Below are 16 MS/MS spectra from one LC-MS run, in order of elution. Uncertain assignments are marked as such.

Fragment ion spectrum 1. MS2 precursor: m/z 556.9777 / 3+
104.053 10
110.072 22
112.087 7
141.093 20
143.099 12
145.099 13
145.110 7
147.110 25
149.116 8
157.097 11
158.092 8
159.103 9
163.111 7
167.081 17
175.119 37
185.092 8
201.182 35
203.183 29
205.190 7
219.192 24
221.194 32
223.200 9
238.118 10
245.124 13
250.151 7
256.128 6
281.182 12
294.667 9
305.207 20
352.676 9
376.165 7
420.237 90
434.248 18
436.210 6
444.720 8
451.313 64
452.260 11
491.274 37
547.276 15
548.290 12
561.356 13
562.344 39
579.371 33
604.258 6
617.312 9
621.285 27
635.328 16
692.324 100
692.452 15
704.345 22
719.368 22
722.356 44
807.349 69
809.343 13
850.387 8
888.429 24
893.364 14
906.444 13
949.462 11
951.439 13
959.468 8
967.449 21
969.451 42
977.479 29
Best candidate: [iTRAQ8plex]-EGGSSPSALQK[iTRAQ8plex]
Conf.: very likely, 90%
Alternatives: -
Monoisotopic mass: 1667.9304 Da
Ions assigned: 238.12 (internal-PSA-H2O), 256.13 (internal-PSA), 305.21 (tag ion), 434.25 (b1), 451.31 (y1), 491.27 (b2), 548.29 (b3), 562.34 (y2-NH3), 579.37 (y2), 617.31 (b4-H2O), 635.33 (b4), 692.45 (y3), 704.35 (b5-H2O), 722.36 (b5), 888.43 (b7-H2O), 906.44 (b7), 959.47 (b8-H2O), 977.48 (b8)

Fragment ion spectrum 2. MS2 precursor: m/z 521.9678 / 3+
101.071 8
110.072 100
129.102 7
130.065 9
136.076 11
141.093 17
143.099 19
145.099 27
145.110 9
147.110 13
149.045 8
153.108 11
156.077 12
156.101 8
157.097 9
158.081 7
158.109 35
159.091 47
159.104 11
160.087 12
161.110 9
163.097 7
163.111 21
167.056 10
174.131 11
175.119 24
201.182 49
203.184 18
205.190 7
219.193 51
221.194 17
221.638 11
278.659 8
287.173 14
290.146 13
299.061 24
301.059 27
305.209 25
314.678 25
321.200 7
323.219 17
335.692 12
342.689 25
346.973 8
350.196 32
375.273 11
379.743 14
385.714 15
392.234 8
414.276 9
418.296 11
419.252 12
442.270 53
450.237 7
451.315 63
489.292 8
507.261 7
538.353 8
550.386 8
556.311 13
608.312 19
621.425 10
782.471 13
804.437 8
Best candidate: [iTRAQ8plex]-HWAAENVK[iTRAQ8plex] selected as M+1
Conf.: near certain, 99%
Alternatives: -
Monoisotopic mass: 1561.8826 Da; Protein: Secernin-2 (C7M84_016702, A0A423U9E6); Species: Penaeus vannamei
Ions assigned: 110.07 (H immonium), 159.09 (W immonium), 221.64 (b1²⁺), 305.21 (tag ion), 314.68 (b2²⁺), 350.20 (b3²⁺), 385.71 (b4²⁺), 414.28 (a1), 442.27 (b1), 450.24 (b5²⁺), 451.32 (y1), 507.26 (b6²⁺), 550.39 (y2)

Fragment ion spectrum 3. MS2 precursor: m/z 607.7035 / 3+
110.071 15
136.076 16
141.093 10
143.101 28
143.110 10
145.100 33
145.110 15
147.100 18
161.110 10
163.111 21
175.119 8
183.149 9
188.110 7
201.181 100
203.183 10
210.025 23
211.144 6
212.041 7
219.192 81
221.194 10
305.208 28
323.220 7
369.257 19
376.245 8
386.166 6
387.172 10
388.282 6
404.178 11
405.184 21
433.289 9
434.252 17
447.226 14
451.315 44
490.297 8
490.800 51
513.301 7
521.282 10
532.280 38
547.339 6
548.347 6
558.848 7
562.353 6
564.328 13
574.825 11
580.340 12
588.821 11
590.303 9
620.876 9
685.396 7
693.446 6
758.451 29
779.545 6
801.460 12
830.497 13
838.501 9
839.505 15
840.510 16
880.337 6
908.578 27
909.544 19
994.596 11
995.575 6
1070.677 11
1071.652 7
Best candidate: [iTRAQ8plex]-K[iTRAQ8plex]QDFLEK[iTRAQ8plex] selected as M+1
Conf.: near certain, 99%
Alternatives: -
Monoisotopic mass: 1819.0972 Da; Protein: Charged multivesicular body protein 4b (C7M84_000947, A0A3R7PXM5); Species: Penaeus vannamei
Ions assigned: 305.21 (tag ion), 369.26 (b1²⁺), 433.29 (b2²⁺), 451.32 (y1), 490.80 (b3²⁺), 562.35 (y2-H2O), 564.33 (b4²⁺), 620.88 (b5²⁺), 685.40 (b6²⁺), 693.45 (y3), 840.51 (y4)

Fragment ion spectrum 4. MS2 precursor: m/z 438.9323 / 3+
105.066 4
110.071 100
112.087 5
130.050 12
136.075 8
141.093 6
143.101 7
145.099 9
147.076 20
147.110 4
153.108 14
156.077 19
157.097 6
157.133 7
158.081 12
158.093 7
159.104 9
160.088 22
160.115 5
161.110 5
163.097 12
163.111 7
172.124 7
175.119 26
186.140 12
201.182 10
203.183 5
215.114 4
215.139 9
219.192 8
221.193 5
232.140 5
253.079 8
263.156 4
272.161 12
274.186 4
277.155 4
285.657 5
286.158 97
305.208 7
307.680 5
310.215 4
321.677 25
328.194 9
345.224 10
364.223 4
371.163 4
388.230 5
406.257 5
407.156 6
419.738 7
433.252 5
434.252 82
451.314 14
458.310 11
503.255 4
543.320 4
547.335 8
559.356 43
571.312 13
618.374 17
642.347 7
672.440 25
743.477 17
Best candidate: [iTRAQ8plex]-EHAITILGR selected as M+1
Conf.: near certain, 99%
Alternatives: -
Monoisotopic mass: 1312.7770 Da; Protein: Serine/threonine-protein kinase TOR (C7M84_016559, A0A423SMQ8); Species: Penaeus vannamei
Ions assigned: 110.07 (H immonium), 112.09 (R-NH3 immonium), 158.09 (y1-NH3), 175.12 (y1), 215.11 (y2-NH3), 215.14 (internal-IT), 232.14 (y2), 277.16 (b2-H2O²⁺), 286.16 (b2²⁺), 321.68 (b3²⁺), 328.19 (y3-NH3), 345.22 (y3), 406.26 (a1), 419.74 (b5-H2O²⁺), 434.25 (b1), 458.31 (y4), 543.32 (a2), 559.36 (y5), 571.31 (b2), 642.35 (b3), 672.44 (y6), 743.48 (y7)

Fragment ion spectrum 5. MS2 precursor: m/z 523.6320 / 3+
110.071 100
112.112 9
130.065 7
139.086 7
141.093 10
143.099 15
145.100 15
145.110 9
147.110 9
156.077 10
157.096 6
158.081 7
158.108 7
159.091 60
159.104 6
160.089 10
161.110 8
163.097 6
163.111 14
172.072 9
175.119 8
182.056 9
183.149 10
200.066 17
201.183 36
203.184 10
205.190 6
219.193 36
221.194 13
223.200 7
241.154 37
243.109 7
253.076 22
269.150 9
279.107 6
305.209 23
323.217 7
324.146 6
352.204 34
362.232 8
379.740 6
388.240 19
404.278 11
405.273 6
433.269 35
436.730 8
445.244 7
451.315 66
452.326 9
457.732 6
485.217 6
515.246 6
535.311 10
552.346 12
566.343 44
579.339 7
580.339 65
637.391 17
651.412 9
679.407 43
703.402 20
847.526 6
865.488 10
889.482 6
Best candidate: [iTRAQ8plex]-GAFVWHDK[iTRAQ8plex] selected as M+1
Conf.: near certain, 99%
Alternatives: -
Monoisotopic mass: 1566.8768 Da; Protein: carbonyl reductase (NADPH) (C7M84_003199, A0A3R7PVB2); Species: Penaeus vannamei
Ions assigned: 110.07 (H immonium), 159.09 (W immonium), 324.15 (internal-WH), 352.20 (y3²⁺), 362.23 (b1), 405.27 (a2), 433.27 (b2), 436.73 (y4-NH3²⁺), 445.24 (y4²⁺), 451.32 (y1), 552.35 (a3), 566.34 (y2), 580.34 (b3), 651.41 (a4), 679.41 (b4), 703.40 (y3), 865.49 (b5), 889.48 (y4)

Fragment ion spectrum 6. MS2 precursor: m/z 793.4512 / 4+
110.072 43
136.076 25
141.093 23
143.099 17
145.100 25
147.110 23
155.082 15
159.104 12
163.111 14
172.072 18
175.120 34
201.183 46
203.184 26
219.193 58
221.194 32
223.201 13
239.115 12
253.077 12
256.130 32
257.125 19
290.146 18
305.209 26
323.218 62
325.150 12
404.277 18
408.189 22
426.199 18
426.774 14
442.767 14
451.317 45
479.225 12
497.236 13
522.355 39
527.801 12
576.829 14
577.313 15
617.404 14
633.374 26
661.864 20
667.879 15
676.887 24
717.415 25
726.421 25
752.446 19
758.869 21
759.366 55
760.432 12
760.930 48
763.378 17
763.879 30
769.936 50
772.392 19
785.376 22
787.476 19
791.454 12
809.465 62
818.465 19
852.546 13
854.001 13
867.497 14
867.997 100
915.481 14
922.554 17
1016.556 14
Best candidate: [iTRAQ8plex]-K[iTRAQ8plex]N[Deamidated]GGGEISVSPVPGTSTAIGTEAK[iTRAQ8plex]
Conf.: near certain, 99%
Alternatives: -
Monoisotopic mass: 3169.7599 Da; Protein: Putative speckle targeted PIP5K1A-regulated poly(A) polymerase-like (C7M84_011655, A0A423T0U2); Species: Penaeus vannamei
Ions assigned: 172.07 (internal-GGG), 256.13 (internal-PGT), 426.77 (b2²⁺), 451.32 (y1), 522.36 (y2), 576.83 (b6²⁺), 633.37 (b7²⁺), 661.86 (y11-NH3²⁺), 667.88 (b8-H2O²⁺), 676.89 (b8²⁺), 717.42 (b9-H2O²⁺), 726.42 (b9²⁺), 752.45 (y4), 760.93 (b10-H2O²⁺), 769.94 (b10²⁺), 791.45 (y5-H2O), 809.47 (y5), 818.47 (b11²⁺), 852.55 (b2), 868.00 (b12²⁺), 922.55 (y6)

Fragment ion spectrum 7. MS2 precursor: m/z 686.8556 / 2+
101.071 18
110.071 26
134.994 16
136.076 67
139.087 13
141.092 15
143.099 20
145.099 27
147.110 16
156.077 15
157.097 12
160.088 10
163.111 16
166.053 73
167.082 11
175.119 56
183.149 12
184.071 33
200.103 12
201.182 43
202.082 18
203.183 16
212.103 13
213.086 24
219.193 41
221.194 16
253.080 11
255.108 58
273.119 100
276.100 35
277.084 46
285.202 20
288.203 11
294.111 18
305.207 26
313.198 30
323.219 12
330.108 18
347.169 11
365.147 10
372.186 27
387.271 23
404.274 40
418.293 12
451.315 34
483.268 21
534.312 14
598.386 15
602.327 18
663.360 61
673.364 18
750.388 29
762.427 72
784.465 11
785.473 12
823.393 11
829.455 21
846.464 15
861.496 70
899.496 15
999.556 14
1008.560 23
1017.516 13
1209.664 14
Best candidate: [iTRAQ8plex]-TQEVVFAQM[Oxidation]
Conf.: near certain, 99%
Alternatives: -
Monoisotopic mass: 1371.7011 Da; Protein: Triosephosphate isomerase (TIM, K0E682); Species: Penaeus vannamei
Ions assigned: 101.07 (Q immonium), 166.05 (y1), 276.10 (y2-H2O), 277.08 (y2-NH3), 294.11 (y2), 347.17 (internal-FAQ), 365.15 (y3), 534.31 (b2), 663.36 (b3), 762.43 (b4), 861.50 (b5), 1008.56 (b6)

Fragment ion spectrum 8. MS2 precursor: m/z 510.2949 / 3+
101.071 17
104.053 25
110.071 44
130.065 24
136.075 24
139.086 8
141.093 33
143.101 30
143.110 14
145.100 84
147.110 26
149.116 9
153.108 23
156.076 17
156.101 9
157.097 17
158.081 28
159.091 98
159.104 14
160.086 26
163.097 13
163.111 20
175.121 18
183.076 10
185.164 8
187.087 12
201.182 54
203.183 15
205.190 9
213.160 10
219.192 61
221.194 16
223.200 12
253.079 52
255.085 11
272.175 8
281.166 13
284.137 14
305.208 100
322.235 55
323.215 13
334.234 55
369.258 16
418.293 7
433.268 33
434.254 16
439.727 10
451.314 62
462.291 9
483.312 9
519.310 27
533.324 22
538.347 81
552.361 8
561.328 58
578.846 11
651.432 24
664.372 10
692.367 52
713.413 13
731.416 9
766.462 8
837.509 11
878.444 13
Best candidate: [iTRAQ8plex]-QQMWISK[iTRAQ8plex]
Conf.: near certain, 99%
Alternatives: -
Monoisotopic mass: 1527.8693 Da
Ions assigned: 101.07 (Q immonium), 104.05 (M immonium), 159.09 (W immonium), 433.27 (b1), 451.31 (y1), 538.35 (y2), 561.33 (b2), 651.43 (y3), 664.37 (a3), 692.37 (b3), 837.51 (y4), 878.44 (b4)

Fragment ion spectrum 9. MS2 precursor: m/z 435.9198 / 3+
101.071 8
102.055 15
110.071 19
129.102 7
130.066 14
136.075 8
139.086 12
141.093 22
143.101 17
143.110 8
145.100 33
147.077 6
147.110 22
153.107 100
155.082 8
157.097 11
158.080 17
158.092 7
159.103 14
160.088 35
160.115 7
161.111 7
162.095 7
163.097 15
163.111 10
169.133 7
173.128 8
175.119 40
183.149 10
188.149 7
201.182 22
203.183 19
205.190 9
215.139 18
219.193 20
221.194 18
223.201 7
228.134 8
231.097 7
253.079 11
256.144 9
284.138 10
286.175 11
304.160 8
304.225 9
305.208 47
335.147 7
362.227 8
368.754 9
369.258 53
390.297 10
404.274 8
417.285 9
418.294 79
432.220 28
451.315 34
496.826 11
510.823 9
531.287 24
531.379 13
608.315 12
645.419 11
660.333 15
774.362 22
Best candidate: [iTRAQ8plex]-ILNEVQER selected as M+1
Conf.: near certain, 99%
Alternatives: -
Monoisotopic mass: 1303.7403 Da; Protein: RNA helicase (C7M84_007670, A0A423TBN8); Species: Penaeus vannamei
Ions assigned: 101.07 (Q immonium), 102.06 (E immonium), 158.09 (y1-NH3), 175.12 (y1), 304.16 (y2), 390.30 (a1), 418.29 (b1), 432.22 (y3), 531.29 (y4), 531.38 (b2), 645.42 (b3), 660.33 (y5), 774.36 (y6)

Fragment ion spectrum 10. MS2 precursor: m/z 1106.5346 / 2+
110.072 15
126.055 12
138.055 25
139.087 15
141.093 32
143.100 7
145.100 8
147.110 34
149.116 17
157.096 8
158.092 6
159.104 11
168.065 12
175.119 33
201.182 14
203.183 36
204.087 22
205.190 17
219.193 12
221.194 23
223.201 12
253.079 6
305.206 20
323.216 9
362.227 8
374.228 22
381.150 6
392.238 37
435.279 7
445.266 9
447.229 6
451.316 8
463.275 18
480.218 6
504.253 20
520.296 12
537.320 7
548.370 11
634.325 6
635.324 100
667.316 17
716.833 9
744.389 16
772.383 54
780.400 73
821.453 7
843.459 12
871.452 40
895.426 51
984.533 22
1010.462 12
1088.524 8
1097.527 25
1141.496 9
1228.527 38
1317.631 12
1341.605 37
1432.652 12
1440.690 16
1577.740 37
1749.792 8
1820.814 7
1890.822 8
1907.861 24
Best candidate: [iTRAQ8plex]-SAGDHVISMDDLYGGTNR
Conf.: near certain, 99%
Alternatives: -
Monoisotopic mass: 2211.0533 Da; Protein: cystathionine gamma-lyase (C7M84_006448, A0A423TEZ4); Species: Penaeus vannamei
Ions assigned: 110.07 (H immonium), 158.09 (y1-NH3), 175.12 (y1), 381.15 (internal-AGDH), 392.24 (b1), 435.28 (a2), 445.27 (b2-H2O), 447.23 (y4), 463.28 (b2), 504.25 (y5), 520.30 (b3), 635.32 (b4), 667.32 (y6), 716.83 (b11²⁺), 744.39 (a5), 772.38 (b5), 780.40 (y7), 843.46 (a6), 871.45 (b6), 895.43 (y8), 984.53 (b7), 1010.46 (y9), 1097.53 (p-H2O²⁺), 1141.50 (y10), 1228.53 (y11), 1317.63 (b10), 1341.61 (y12), 1432.65 (b11), 1440.69 (y13), 1577.74 (y14), 1749.79 (y16), 1820.81 (y17)

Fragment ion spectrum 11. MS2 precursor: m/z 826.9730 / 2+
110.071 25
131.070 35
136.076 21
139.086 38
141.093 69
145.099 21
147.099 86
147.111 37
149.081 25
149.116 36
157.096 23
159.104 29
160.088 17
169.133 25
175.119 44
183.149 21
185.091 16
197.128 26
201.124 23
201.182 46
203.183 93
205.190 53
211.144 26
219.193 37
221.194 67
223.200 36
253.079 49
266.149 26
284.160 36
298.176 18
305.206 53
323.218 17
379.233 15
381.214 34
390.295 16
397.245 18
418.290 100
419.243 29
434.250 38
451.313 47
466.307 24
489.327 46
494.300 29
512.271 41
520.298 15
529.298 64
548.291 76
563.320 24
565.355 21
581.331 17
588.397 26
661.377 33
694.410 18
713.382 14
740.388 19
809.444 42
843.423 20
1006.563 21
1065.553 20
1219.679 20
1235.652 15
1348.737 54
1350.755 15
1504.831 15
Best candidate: [iTRAQ8plex]-IAVGGWAEGGK[iTRAQ8plex]
Conf.: toss-up, 55%
Alternatives: -
Ions assigned: 390.30 (a1), 418.29 (b1), 451.31 (y1), 489.33 (b2), 565.36 (y3), 588.40 (b3), 1065.55 (y8), 1235.65 (y10)

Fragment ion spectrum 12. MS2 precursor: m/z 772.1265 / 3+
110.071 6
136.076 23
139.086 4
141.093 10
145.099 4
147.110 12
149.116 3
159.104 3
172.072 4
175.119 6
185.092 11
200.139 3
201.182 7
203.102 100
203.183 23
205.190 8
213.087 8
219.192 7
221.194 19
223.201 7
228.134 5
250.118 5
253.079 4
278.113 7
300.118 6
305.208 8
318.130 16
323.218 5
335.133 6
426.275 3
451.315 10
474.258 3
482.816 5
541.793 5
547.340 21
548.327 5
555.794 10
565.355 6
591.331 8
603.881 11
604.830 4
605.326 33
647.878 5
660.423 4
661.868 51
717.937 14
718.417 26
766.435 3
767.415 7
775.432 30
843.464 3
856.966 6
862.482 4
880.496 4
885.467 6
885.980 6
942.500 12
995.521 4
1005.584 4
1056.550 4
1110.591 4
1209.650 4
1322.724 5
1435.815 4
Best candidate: [iTRAQ8plex]-K[iTRAQ8plex]NLEILDLSDNK[iTRAQ8plex]
Conf.: very likely, 90%
Alternatives: -
Monoisotopic mass: 2313.3672 Da
Ions assigned: 305.21 (tag ion), 426.28 (b2²⁺), 451.32 (y1), 482.82 (b3²⁺), 547.34 (b4²⁺), 548.33 (y2-NH3), 565.36 (y2), 603.88 (b5²⁺), 660.42 (b6²⁺), 717.94 (b7²⁺), 767.42 (y4), 862.48 (y5-H2O), 880.50 (y5), 995.52 (y6)

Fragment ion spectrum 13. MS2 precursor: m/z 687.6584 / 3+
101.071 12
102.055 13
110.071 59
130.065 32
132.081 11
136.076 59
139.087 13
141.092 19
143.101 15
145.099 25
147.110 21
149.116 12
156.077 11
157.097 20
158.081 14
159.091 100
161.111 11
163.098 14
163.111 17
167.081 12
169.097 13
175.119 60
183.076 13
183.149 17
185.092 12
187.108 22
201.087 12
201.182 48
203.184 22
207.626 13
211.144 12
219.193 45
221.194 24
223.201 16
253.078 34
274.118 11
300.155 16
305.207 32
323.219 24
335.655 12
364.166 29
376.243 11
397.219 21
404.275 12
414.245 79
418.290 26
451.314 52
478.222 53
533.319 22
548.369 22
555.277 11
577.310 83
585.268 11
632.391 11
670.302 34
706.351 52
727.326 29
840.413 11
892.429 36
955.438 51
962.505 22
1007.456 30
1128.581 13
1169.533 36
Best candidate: RHNFDGLDVDWEYPAAR
Conf.: near certain, 99%
Alternatives: -
Monoisotopic mass: 2059.9500 Da
Ions assigned: 102.06 (E immonium), 110.07 (H immonium), 136.08 (Y immonium), 159.09 (W immonium), 169.10 (internal-PA), 175.12 (y1), 207.63 (y4²⁺), 335.66 (b5²⁺), 364.17 (b6²⁺), 397.22 (y4-NH3), 414.25 (y4), 478.22 (b8²⁺), 555.28 (b4), 577.31 (y5), 585.27 (b10²⁺), 670.30 (b5), 706.35 (y6), 727.33 (b6), 840.41 (b7), 892.43 (y7), 955.44 (b8), 1007.46 (y8), 1169.53 (b10)

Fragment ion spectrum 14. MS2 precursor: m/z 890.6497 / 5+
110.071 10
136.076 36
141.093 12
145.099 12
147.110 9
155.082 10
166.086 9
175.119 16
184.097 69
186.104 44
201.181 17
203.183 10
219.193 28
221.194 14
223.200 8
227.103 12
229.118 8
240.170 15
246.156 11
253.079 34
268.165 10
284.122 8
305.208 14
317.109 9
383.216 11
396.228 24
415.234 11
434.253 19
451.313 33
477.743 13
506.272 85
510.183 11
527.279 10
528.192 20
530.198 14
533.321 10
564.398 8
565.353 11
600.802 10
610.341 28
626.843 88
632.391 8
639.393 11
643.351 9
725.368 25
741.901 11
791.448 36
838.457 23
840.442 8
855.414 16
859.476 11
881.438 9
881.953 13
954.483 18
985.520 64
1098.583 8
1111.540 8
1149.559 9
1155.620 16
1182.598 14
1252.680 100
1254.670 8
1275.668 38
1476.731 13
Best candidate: [iTRAQ8plex]-GYSENVVEISEGPSAFEETEK[iTRAQ8plex]IPDNPYGYSTK[iTRAQ8plex]
Conf.: toss-up, 60%
Alternatives: -
Ions assigned: 136.08 (Y immonium), 451.31 (y1), 639.39 (y3), 855.41 (b5), 859.48 (y5), 954.48 (b6), 1182.60 (b8)

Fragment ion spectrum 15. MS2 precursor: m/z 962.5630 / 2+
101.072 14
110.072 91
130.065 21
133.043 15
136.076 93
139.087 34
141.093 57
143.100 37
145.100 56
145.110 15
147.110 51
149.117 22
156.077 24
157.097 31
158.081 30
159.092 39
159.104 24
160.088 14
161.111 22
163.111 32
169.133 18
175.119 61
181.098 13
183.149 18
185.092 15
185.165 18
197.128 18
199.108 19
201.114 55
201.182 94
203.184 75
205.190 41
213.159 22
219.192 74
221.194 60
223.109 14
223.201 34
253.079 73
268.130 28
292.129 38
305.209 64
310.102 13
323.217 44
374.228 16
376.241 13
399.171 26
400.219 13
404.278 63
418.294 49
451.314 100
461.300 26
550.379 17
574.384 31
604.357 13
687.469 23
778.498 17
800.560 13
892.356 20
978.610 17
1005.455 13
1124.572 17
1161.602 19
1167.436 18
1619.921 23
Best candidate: [iTRAQ8plex]-VGILLGGEEEATK[iTRAQ8plex]
Conf.: likely, 70%
Alternatives: -
Ions assigned: 305.21 (tag ion), 404.28 (b1), 451.31 (y1), 461.30 (b2), 574.38 (b3), 687.47 (b4), 800.56 (b5), 1124.57 (y8)

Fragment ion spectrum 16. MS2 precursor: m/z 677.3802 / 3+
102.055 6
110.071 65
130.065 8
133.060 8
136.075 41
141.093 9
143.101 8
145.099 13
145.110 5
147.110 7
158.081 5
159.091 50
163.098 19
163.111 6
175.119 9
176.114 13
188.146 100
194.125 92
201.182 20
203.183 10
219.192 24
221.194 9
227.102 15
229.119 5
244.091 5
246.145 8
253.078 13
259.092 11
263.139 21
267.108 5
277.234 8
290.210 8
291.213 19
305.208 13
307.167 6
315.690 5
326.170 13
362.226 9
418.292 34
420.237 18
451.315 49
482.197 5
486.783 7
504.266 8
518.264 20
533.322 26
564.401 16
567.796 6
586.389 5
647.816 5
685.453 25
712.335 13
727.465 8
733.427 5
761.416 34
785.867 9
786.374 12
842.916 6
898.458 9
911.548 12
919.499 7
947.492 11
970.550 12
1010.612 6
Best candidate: [iTRAQ8plex]-DLPMWIN[Deamidated]GAYIK[iTRAQ8plex]
Conf.: very likely, 90%
Alternatives: -
Monoisotopic mass: 2029.1168 Da; Protein: Hemocytin (C7M84_019117, A0A3R7QC43); Species: Penaeus vannamei
Ions assigned: 136.08 (Y immonium), 159.09 (W immonium), 244.09 (internal-N[Deamidated]GA), 420.24 (b1), 451.32 (y1), 533.32 (b2), 564.40 (y2), 727.47 (y3), 761.42 (b4), 919.50 (a5), 947.49 (b5), 970.55 (y6)

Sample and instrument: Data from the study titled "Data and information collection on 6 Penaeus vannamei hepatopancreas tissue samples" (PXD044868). Biological source: Penaeus vannamei. Sample details: material: hepatopancreas; treatment: white spot syndrome virus infection; time: 12 h post infection. Digestion protease: trypsin. Spectrometer: Q Exactive HF.